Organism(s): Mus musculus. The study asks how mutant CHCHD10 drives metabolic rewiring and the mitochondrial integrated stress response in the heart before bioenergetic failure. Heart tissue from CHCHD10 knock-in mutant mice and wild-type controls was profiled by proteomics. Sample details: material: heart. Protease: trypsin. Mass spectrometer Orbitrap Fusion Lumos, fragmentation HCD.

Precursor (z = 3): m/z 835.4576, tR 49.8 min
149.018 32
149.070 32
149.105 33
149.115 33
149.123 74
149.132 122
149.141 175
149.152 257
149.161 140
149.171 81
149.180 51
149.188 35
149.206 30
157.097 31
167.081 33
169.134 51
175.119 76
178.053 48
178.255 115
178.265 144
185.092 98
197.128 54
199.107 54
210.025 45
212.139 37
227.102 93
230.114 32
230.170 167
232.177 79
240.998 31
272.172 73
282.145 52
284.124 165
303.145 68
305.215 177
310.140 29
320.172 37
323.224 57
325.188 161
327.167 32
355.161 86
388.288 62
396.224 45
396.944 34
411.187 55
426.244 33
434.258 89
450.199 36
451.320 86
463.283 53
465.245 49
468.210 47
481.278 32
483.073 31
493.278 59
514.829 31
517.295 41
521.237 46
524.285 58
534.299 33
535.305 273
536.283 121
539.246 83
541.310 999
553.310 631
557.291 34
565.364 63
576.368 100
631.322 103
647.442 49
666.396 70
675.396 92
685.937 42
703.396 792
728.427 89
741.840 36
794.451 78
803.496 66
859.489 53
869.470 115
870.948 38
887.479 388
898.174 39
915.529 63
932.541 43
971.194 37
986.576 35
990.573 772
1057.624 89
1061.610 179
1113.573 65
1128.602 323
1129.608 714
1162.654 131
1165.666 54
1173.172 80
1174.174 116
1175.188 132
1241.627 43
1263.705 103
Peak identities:
703.396,b4
990.573,y9
553.310,y5
887.479,b6
535.305,b2
1061.610,y10
305.215,cleaved tag
284.124,int. PEG
325.188,y6-NH3++
1162.654,y11
536.283,y5-NH3
869.470,b6-H2O
1263.705,y12
675.396,a4
434.258,b1
355.161,int. PEGA
539.246,int. PSPEGA
794.451,y7
175.119,y1
272.172,y2
666.396,y6
1113.573,b8
411.187,int. PSPE
859.489,a6
282.145,int. PSP
468.210,int. PSPEG
396.224,int. APVQ
1241.627,b10
517.295,b2-H2O
230.114,int. GAT
Sequence: [TMTpro]-ETPAPSPEGATTAPVQIPPSPR (fairly confident)
PTMs: a TMTpro tag on the N-terminus
Calculated mass: 2503.3243 Da
Cleavages seen: 14 of 21
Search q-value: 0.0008
Protein: Nascent polypeptide-associated complex subunit alpha, muscle-specific form (Naca, P70670)
Organism: Mus musculus
Neutral mass: 2503.351 Da